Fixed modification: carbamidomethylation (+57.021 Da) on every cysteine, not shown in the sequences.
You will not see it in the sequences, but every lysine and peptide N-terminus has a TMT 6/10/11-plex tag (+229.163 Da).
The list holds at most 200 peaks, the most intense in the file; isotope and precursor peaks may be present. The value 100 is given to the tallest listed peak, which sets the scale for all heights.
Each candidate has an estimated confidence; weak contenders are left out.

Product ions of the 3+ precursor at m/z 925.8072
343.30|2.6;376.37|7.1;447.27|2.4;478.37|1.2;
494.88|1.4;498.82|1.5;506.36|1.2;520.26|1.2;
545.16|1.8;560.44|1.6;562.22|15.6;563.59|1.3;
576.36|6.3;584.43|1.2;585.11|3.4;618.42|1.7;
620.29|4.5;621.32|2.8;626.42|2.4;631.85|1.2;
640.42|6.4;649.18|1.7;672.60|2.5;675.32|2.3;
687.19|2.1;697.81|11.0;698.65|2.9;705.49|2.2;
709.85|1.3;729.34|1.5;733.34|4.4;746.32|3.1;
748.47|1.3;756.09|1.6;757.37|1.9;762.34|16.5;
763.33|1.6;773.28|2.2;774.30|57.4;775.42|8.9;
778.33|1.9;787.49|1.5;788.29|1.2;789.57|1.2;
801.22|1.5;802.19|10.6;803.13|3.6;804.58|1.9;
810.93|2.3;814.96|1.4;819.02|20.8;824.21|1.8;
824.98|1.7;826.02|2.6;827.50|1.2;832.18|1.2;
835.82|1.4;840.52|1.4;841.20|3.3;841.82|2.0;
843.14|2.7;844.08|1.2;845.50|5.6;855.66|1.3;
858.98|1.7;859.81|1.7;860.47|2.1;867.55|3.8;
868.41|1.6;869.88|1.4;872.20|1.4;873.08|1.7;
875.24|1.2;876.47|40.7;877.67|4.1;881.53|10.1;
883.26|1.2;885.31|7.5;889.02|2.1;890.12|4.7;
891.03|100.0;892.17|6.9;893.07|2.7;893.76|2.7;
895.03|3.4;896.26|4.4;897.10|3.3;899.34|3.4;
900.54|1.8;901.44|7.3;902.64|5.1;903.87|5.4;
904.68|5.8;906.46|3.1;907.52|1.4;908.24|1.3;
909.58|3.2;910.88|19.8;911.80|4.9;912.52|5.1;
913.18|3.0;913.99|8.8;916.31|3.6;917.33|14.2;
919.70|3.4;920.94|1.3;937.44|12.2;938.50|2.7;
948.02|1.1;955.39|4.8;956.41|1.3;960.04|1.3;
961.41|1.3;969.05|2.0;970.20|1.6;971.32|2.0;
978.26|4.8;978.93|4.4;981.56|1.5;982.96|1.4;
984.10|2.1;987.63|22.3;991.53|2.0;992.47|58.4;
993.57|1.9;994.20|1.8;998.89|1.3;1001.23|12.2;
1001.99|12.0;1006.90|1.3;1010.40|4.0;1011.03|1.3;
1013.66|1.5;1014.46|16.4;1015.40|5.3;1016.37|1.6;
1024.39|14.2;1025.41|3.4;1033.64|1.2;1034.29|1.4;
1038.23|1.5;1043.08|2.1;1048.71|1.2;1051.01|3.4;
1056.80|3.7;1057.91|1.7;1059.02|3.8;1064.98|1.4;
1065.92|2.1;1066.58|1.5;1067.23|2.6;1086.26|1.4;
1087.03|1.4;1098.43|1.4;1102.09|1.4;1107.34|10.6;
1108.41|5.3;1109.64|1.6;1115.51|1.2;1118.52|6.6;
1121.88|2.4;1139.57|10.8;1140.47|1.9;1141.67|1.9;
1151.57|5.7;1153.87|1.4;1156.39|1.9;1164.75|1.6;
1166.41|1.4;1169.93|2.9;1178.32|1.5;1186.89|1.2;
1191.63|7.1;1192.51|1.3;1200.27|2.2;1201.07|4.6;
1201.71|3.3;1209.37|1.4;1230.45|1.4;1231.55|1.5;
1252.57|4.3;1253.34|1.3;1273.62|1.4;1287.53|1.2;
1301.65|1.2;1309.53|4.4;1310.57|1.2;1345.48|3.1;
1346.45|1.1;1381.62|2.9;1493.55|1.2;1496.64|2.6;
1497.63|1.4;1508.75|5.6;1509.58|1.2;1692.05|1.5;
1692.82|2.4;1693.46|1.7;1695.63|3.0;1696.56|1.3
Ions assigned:
562.22,y3
774.30,y5
937.44,y6
1024.39,y7
1139.57,y8
1252.57,y9
1381.62,y10
1496.64,y11
881.53,y13++
987.63,y15++
687.19,b4
802.19,b5
901.44,b6
1014.46,b7
1151.57,b8
697.81,b10++
762.34,b11++
819.02,b12++
876.47,b13++
1001.23,b15++
1107.34,b17++
910.88,b14-H2O++
992.47,b15-H2O++
775.42,y5 iso1
803.13,b5 iso1
938.50,y6 iso1
1015.40,b7 iso1
1025.41,y7 iso1
1140.47,y8 iso1
1497.63,y11 iso1
Likeliest peptide: ESQIDVLHQDELDSYPDSVK - firm, 99%
Mods: only the fixed ones; Intensity explained: 43%; Backbone bonds with an ion: 13 of 19; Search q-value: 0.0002; Protein match: Nectin-3 (Nectin3, Q9JLB9); Organism: Mus musculus; Precursor neutral mass: 2774.400 Da; Order not shown by the fragments: E1-I4, P16-D17, S18-K20

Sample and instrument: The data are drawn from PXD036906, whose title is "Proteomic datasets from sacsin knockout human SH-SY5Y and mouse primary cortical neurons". The sample comes from Mus musculus. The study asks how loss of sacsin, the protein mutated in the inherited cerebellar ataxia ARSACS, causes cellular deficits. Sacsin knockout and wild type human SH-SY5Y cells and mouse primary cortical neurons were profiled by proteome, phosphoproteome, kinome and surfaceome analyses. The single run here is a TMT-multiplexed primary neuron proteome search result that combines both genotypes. Proteolysis was carried out with trypsin. Ion dissociation was performed by CID. Expect fragment mass errors of up to 0.5 m/z.